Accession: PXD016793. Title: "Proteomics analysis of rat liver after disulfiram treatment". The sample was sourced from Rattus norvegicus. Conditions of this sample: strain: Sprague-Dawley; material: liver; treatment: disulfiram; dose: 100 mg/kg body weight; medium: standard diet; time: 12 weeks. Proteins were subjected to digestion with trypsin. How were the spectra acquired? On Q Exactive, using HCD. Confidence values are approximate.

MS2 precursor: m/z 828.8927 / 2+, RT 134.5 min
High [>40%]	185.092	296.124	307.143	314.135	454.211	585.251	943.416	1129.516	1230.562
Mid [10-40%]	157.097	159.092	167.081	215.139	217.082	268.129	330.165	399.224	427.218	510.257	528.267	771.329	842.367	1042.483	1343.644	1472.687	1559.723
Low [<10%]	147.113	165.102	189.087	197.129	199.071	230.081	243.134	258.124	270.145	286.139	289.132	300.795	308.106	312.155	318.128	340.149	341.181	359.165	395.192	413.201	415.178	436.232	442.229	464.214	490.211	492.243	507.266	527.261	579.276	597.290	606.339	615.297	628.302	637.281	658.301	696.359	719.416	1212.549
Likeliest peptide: PSELTSVTAWMFC[+57.0215]K
Conf.: 0.99
Theoretical neutral mass: 1655.7688 Da
Precursor mass error: +1.3 ppm
Cleavages seen: 13 of 13
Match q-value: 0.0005
Stretches of unproven order: none
Ion assignments: 147.113 is y1 | 157.097 is a2 | 159.092 is imm(W) | 167.081 is b2-H2O | 185.092 is b2 | 189.087 is int. TS | 197.129 is int. LT-H2O | 199.071 is int. SE-H2O | 215.139 is int. LT | 217.082 is int. SE | 243.134 is int. EL | 258.124 is int. AW | 286.139 is a3 | 289.132 is y2-H2O | 296.124 is b3-H2O | 307.143 is y2 | 308.106 is int. FC[+57.0215] | 312.155 is int. SEL-H2O | 314.135 is b3 | 318.128 is int. WM | 330.165 is int. SEL | 399.224 is a4 | 427.218 is b4 | 454.211 is y3 | 490.211 is int. TAWM | 510.257 is b5-H2O | 528.267 is b5 | 585.251 is y4 | 597.290 is b6-H2O | 615.297 is b6 | 696.359 is b7-H2O | 771.329 is y5 | 842.367 is y6 | 943.416 is y7 | 1042.483 is y8 | 1129.516 is y9 | 1212.549 is y10-H2O | 1230.562 is y10 | 1343.644 is y11 | 1472.687 is y12 | 1559.723 is y13